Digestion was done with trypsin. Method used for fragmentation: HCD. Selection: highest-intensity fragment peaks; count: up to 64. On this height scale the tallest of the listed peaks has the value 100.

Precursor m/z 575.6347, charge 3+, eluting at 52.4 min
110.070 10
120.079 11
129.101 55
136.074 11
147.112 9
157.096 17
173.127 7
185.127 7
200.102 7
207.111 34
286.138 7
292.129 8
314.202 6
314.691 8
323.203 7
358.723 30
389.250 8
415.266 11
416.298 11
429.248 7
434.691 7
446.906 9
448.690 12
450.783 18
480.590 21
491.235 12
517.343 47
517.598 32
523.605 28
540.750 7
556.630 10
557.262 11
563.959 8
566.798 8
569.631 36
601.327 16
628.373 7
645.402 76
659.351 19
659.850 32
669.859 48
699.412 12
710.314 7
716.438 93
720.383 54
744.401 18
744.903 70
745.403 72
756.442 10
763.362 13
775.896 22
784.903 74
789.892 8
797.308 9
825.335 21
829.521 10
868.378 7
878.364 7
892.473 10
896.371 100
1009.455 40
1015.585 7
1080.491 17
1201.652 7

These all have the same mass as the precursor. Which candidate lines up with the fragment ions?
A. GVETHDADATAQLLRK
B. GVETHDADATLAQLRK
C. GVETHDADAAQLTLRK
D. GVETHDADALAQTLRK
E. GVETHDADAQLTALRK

GVETHDADALAQTLRK (D). Matched b and y ions by option: 18 for A, 18 for B, 19 for C, 26 for D and 18 for E.

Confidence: 0.99
Interpreted peaks: immonium H = 110.070, a2 = 129.101, y1 = 147.112, b2 = 157.096, internal-AL = 185.127, internal-AQ = 200.102, b3 = 286.138, y5-H2O++ = 314.202, y5-NH3++ = 314.691, y5++ = 323.203, y6++ = 358.723, y7++ = 415.266, y3 = 416.298, b9++ = 448.690, y8++ = 450.783, y13+++ = 480.590, y4 = 517.343, y14+++ = 523.605, b11++ = 540.750, y15+++ = 556.630, prec-H2O+++ = 569.631, y11++ = 601.327, y5-NH3 = 628.373, y5 = 645.402, y12++ = 669.859, y6-NH3 = 699.412, b7 = 710.314, y6 = 716.438, y13++ = 720.383, y14-H2O++ = 775.896, y14++ = 784.903, b15++ = 789.892, b8 = 825.335, y7 = 829.521, a9 = 868.378, b9-H2O = 878.364, b9 = 896.371, b10 = 1009.455, y9 = 1015.585, b11 = 1080.491, y11 = 1201.652